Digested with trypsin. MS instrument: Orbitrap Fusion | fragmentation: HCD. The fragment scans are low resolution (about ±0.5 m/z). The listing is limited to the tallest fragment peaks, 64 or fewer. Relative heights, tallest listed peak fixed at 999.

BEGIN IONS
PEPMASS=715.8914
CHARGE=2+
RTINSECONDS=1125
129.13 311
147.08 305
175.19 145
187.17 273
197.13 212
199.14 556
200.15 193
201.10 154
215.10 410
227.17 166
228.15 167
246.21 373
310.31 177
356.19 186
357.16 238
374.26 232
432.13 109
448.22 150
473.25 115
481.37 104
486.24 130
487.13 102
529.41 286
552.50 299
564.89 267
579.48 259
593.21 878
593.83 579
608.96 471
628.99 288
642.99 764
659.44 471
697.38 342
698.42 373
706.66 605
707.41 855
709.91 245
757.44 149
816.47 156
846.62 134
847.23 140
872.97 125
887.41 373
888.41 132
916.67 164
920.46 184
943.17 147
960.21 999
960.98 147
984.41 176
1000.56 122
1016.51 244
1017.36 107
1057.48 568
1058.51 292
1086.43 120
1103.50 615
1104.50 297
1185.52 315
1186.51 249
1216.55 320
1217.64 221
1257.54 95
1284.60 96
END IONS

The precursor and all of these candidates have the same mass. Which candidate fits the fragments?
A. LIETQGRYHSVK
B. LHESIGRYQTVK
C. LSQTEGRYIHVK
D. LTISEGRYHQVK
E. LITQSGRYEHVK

Chosen: D (LTISEGRYHQVK). The matched b and y ions number 11 for A, 7 for B, 9 for C, 19 for D and 11 for E.

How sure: 99%
Annotated peaks:
* 129.13 = y_1-H2O+
* 147.08 = y_1+
* 187.17 = a_2+
* 197.13 = b_2-H2O+
* 215.10 = b_2+
* 228.15 = y_2-H2O+
* 246.21 = y_2+
* 310.31 = b_3-H2O+
* 356.19 = y_3-H2O+
* 357.16 = y_3-NH3+
* 374.26 = y_3+
* 529.41 = b_9++
* 552.50 = y_9++
* 593.21 = b_10++
* 608.96 = y_10++
* 642.99 = b_11++
* 659.44 = y_11++
* 706.66 = precursor-H2O++
* 757.44 = b_7+
* 887.41 = y_7+
* 888.41 = y_7+ isotope
* 920.46 = b_8+
* 1016.51 = y_8+
* 1017.36 = y_8+ isotope
* 1057.48 = b_9+
* 1058.51 = b_9+ isotope
* 1103.50 = y_9+
* 1104.50 = y_9+ isotope
* 1185.52 = b_10+
* 1186.51 = b_10+ isotope
* 1216.55 = y_10+
* 1217.64 = y_10+ isotope
* 1284.60 = b_11+